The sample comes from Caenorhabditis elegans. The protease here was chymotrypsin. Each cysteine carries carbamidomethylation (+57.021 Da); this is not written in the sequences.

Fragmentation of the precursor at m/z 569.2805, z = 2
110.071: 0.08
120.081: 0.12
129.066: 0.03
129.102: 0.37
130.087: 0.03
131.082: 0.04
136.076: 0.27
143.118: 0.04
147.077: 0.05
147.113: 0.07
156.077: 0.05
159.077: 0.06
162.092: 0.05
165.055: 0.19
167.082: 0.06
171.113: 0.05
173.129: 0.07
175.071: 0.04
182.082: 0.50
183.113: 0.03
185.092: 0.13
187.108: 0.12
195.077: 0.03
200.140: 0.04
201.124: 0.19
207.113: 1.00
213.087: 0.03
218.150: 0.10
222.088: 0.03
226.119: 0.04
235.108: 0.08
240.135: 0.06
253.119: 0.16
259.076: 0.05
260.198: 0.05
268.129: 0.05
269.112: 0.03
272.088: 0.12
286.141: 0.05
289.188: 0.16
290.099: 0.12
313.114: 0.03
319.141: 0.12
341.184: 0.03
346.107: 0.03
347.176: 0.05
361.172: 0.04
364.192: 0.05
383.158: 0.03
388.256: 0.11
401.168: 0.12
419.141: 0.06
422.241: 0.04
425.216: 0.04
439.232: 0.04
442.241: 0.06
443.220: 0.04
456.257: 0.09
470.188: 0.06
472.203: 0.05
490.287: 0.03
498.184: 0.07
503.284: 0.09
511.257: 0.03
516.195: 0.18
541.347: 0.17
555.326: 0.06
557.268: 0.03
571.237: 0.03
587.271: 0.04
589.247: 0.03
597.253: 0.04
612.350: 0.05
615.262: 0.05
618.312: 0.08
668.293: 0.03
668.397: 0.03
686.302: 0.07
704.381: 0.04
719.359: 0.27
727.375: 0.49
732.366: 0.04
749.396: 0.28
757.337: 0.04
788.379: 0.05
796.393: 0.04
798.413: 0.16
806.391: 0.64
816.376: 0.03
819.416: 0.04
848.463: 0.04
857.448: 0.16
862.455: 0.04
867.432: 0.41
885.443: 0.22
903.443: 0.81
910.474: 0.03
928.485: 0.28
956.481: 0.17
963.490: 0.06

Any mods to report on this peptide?
No reportable modification.

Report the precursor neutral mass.
A neutral mass of 1136.546 Da follows from (m/z − 1.00728) × 2.

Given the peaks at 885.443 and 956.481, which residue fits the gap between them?
Gap 71.038: alanine (A), residue mass 71.037.

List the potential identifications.
  AVRDIGDASAY | 99%

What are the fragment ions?
136.076  Imm-Y
143.118  a2
171.113  b2
182.082  y1
235.108  y2-H2O
253.119  y2
286.141  internal DIG
364.192  b7(2+)
401.168  internal DIGD
425.216  b4-NH3
442.241  b4
555.326  b5
612.350  b6
727.375  b7
798.413  b8
857.448  a9
867.432  b9-H2O
885.443  b9
928.485  a10
956.481  b10

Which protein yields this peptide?
Small ribosomal subunit protein eS26 (rps-26, O45499), residues 49 to 59.

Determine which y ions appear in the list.
y1 and y2.

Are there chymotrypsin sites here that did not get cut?
Zero missed sites.